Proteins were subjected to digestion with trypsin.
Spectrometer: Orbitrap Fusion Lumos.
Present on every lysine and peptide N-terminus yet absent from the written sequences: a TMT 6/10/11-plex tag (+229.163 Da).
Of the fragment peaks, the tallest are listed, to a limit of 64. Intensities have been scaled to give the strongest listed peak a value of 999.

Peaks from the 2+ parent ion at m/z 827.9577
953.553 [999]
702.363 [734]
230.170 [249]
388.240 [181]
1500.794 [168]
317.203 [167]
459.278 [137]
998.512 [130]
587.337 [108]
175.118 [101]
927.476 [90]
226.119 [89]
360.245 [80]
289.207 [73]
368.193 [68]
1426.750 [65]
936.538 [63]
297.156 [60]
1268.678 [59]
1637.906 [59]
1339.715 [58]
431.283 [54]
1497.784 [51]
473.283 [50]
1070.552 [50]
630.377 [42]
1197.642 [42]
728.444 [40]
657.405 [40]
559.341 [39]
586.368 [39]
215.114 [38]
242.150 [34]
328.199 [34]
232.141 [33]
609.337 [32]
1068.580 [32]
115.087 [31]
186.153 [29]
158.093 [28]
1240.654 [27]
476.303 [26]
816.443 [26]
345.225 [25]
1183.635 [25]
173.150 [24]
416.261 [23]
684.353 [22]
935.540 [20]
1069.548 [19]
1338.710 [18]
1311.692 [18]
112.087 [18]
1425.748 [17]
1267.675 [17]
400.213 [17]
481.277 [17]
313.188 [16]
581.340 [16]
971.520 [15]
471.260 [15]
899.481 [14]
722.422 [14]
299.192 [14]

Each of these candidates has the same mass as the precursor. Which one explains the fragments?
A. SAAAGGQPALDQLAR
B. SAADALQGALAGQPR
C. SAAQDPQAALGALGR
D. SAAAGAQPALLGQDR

Option C. Matches among the b and y ions: 8 for A, 6 for B, 20 for C and 8 for D.

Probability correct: 99%
Fragment ions:
y10 953.55
b5 702.36
tag ion 230.17
b2 388.24
b1 317.20
b3 459.28
b8 998.51
b4 587.34
y1 175.12
b7 927.48
int(PQ) 226.12
a2 360.25
a1 289.21
int(PQAA) 368.19
int(PQA) 297.16
a3 431.28
y5 473.28
y8 728.44
y7 657.41
a4 559.34
y6 586.37
y2-17 215.11
int(ALG) 242.15
y3-17 328.20
y2 232.14
y11 1068.58
y1-17 158.09
y3 345.23
y4 416.26
b5-18 684.35
b9 1069.55
y14 1338.71
immonium R-17 112.09
y13 1267.68
int(PQAAL) 481.28
int(AALG) 313.19
a7 899.48